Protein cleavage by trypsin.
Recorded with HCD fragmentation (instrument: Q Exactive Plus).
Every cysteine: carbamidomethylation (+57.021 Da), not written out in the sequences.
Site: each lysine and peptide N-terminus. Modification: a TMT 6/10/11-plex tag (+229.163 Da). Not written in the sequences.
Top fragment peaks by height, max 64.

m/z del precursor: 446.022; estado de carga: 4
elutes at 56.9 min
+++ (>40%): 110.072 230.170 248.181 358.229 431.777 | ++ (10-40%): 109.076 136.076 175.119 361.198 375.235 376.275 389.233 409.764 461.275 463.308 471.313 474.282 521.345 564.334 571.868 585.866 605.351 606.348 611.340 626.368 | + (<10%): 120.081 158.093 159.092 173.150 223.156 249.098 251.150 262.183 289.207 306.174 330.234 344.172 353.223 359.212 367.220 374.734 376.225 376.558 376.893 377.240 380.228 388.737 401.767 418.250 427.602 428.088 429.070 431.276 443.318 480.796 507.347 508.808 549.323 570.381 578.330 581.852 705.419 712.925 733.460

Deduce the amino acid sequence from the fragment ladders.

Precursor m/z = 446.022, charge = 4+, neutral mass = 1780.059 Da.

Starting from water plus a proton (19.018), the y series reads from the C-terminus:
y1 175.119: +156.101 = R
y2 361.198: +186.079 = W
y3 474.282: +113.084 = L/I
y4 611.340: +137.058 = H
Intact peptide (MH+) less the final y ion: 1169.73 = a gap that this step does not resolve

b ladder, read from the N-terminal end, beginning with a proton (1.007):
b1 358.229: +357.222 = Q with the terminal +229.16
b2 471.313: +113.084 = L/I
b3 570.381: +99.068 = V

Joining the ladders at b 570.381 and y 611.340: 600.35 = a gap that this step does not resolve

Result: QLV[600.35]HLWR, incomplete where a mass is shown. Mass does not tell L from I, so L stands for either.

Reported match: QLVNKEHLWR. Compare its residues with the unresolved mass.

Gap 600.35 -> NK(tmt)E (600.343)
Calculated mass 1780.051 Da; observed 1780.059 Da.

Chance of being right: 90%
Ions assigned: immonium H = 110.072, whole tag = 230.170, b1 = 358.229, b2 = 471.313, y3 = 474.282, b6++ = 585.866, y1 = 175.119, y2 = 361.198, y7++ = 606.348, b5++ = 521.345, y4 = 611.340, b3 = 570.381, y4++ = 306.174, a2 = 443.318, y6++ = 549.323, y2-NH3 = 344.172, a1 = 330.234, y1-NH3 = 158.093, immonium W = 159.092